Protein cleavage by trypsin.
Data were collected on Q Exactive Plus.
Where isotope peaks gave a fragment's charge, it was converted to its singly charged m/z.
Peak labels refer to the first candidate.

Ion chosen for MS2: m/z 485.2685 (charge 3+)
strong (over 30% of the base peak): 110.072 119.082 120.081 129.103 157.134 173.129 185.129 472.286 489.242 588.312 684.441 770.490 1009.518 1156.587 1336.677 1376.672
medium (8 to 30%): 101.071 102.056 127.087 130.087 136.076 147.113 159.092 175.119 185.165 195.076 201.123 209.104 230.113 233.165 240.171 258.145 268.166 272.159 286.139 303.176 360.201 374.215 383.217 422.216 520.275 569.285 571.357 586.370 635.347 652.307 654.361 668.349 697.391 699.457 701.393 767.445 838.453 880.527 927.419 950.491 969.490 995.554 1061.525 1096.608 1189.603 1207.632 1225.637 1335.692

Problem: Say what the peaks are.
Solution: 175.119 (y1 +R); 303.176 (y2 +Q); 374.215 (y3 +A); 489.242 (y4 +N[+0.9840]); 588.312 (y5 +V); 701.393 (y6 +L); 838.453 (y7 +H); 1009.518 (y10 +GGG); 1156.587 (y11 +F); 185.129 (b2 +AI); 157.134 (a2); 286.139 (internal-VN[+0.9840]A); 101.071 (imm. Q); 110.072 (imm. H); 120.081 (imm. F)

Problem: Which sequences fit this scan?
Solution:
1. AILFGGGHLVN[+0.9840]AQR (confidence 0.99)

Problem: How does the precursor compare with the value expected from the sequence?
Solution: Expected m/z 485.2685; deviation -0.1 ppm.